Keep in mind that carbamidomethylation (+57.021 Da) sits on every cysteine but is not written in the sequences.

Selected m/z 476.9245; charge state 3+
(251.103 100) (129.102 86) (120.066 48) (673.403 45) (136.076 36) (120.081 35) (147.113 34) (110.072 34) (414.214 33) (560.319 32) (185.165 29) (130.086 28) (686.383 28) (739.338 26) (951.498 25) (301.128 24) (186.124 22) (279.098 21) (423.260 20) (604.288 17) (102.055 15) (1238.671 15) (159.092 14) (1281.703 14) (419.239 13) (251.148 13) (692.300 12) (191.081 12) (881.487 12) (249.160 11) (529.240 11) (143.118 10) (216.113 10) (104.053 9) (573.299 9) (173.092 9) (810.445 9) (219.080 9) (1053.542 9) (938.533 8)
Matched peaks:
- 102.055: y1-H2O
- 120.066: y1
- 159.092: imm(W)
- 173.092: y2-H2O
- 186.124: b2
- 573.299: y5
- 686.383: y6
- 1238.671: b12
Best match: GKGWGGSLLRPEAT
Certainty: fairly confident, 90%
Theoretical neutral mass: 1427.7521 Da
Precursor mass error: -0.3 ppm
Matched intensity: 17%
Bonds covered: 5 of 13
Source protein: Glutamate dehydrogenase (NEMVEDRAFT_v1g169502, A7SE06)
Residues: 199-212
Precursor neutral mass: 1427.752 Da
Peptide ends: one end was not made by the enzyme
Order not fixed by the main ion series: G1-K2, G3-L8, R10-E12

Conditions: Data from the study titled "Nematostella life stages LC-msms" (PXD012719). Material from Nematostella vectensis was analysed. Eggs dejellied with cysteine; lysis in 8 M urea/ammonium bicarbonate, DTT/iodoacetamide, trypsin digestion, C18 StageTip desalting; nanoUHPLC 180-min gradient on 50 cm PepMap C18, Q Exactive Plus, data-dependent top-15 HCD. Protease: trypsin. These are deconvoluted peaks, so an ion of higher charge, the precursor included, can appear at its 1+ m/z.